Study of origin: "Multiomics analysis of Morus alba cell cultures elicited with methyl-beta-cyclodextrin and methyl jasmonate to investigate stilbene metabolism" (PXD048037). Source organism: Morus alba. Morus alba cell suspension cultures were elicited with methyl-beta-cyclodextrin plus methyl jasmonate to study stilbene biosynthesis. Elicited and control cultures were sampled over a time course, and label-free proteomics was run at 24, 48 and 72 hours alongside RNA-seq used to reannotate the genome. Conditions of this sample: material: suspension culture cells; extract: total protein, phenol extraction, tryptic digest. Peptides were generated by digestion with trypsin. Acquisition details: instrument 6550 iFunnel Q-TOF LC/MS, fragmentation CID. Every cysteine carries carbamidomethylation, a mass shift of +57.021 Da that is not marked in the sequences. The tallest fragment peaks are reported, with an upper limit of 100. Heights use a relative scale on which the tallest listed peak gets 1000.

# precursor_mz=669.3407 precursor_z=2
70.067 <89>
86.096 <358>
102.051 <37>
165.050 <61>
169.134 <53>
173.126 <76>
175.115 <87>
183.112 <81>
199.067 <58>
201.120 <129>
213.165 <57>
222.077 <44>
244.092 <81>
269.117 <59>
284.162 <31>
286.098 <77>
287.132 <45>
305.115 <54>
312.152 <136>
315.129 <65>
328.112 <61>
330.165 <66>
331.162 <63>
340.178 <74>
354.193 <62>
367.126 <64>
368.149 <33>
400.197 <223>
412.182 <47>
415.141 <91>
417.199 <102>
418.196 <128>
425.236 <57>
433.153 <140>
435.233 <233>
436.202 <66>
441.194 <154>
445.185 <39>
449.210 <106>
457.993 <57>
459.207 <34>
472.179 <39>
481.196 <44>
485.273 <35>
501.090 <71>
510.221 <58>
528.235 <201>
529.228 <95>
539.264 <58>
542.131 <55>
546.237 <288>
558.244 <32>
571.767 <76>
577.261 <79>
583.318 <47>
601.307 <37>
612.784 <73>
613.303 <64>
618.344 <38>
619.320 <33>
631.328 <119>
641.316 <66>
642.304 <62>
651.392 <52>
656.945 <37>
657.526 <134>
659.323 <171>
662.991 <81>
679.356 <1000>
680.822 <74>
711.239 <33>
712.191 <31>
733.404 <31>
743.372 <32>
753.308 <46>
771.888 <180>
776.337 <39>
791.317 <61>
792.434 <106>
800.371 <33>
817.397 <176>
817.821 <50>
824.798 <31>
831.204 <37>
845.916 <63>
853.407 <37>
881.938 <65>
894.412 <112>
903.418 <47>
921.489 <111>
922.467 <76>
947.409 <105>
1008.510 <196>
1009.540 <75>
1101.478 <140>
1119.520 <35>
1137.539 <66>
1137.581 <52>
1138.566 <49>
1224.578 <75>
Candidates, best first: {"ISESEIPFPYR": "99%"}
PTMs: none
Elemental formula: C62H92N14O19
Matched intensity: 46%
Backbone bonds with an ion: 8 of 10
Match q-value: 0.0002
Protein: DA protein (A0A6C0TJ96)
Location: 425-435
Precursor neutral mass: 1336.667 Da
Order not shown by the fragments: P7-F8, P9-Y10
Annotated peaks: immonium P at 70.07; immonium L/I at 86.10; a2 at 173.13; y1 at 175.12; b2-H2O at 183.11; b2 at 201.12; b3-H2O at 312.15; b3 at 330.17; y5 2+ at 340.18; b4 at 417.20; internal-SESE at 433.15; y3 at 435.23; internal-ESEI at 459.21; b5-H2O at 528.24; b5 at 546.24; y10 2+ at 612.78; a6 at 631.33; b6-H2O at 641.32; b6 at 659.32; y5 at 679.36; y6 at 792.43; y7 at 921.49; y8 at 1008.51; y9-H2O at 1119.52; y9 at 1137.54; y10 at 1224.58